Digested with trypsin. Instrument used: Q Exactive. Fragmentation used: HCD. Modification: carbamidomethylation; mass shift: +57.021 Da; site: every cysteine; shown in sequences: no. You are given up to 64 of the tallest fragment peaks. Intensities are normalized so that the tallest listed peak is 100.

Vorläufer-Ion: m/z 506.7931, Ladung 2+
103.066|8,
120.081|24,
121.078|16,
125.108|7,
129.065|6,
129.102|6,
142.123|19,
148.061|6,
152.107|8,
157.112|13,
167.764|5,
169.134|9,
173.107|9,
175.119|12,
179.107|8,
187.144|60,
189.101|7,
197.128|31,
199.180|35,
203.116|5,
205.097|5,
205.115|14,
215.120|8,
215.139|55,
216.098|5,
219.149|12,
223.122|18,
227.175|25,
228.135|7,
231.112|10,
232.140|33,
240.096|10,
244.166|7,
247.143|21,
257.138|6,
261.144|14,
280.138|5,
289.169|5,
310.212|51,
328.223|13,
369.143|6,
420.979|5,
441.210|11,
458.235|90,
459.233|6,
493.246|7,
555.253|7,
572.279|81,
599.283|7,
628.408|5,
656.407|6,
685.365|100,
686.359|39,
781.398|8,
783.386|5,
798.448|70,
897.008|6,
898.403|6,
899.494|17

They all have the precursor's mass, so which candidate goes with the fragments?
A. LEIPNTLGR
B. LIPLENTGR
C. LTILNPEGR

The peptide is LTILNPEGR (C). Matched ions (b and y): 3 for A, 4 for B and 9 for C.

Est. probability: 99%
Annotation: 175.119 [y1] | 187.144 [a2] | 197.128 [b2-H2O] | 199.180 [int(IL-CO)] | 215.139 [b2] | 227.175 [int(IL)] | 228.135 [int(LN)] | 232.140 [y2] | 310.212 [b3-H2O] | 328.223 [b3] | 441.210 [y4-NH3] | 458.235 [y4] | 555.253 [y5-NH3] | 572.279 [y5] | 685.365 [y6] | 798.448 [y7] | 899.494 [y8]